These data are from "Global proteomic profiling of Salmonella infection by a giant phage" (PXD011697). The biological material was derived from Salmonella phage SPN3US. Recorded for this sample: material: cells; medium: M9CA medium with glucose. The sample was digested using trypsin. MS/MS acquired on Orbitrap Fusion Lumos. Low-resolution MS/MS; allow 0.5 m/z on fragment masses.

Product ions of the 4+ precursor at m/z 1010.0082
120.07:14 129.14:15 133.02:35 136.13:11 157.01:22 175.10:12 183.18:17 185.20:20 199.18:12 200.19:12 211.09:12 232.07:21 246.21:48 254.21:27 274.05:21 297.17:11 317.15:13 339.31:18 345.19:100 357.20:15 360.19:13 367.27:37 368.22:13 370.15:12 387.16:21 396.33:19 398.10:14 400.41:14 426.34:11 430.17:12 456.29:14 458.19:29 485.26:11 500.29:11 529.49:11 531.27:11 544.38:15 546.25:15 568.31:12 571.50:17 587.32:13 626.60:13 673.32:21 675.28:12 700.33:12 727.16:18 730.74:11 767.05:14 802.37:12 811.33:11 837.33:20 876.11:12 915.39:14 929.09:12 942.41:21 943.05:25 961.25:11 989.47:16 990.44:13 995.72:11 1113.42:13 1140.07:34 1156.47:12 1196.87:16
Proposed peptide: IAC(cam)IIEADM(ox)YHLAQIPLGQPIHFVQC(cam)SLEEALNAR (prob. 0.90)
Mods: carbamidomethylation on C3, oxidation on M9 and carbamidomethylation on C26; Chemical formula: C178H282N48O53S3; Calculated mass: 4036.0009 Da; Precursor mass error: +0.7 ppm; Share of listed intensity explained: 37%; Cleavages seen: 14 of 34; Precursor neutral mass: 4036.004 Da
Assigned peaks: b(3) 345.19; y(2) 246.21; y(20)²⁺ 1140.07; b(4) 458.19; y(6) 673.32; b(2) 185.20; b(5) 571.50; y(21)²⁺ 1196.87; y(5) 544.38; immonium F 120.07; y(8) 915.39; y(4)-NH3 456.29; a(3) 317.15; y(3) 360.19; y(1) 175.10; y(7) 802.37; b(6) 700.33; y(30)³⁺ 1156.47; immonium Y 136.13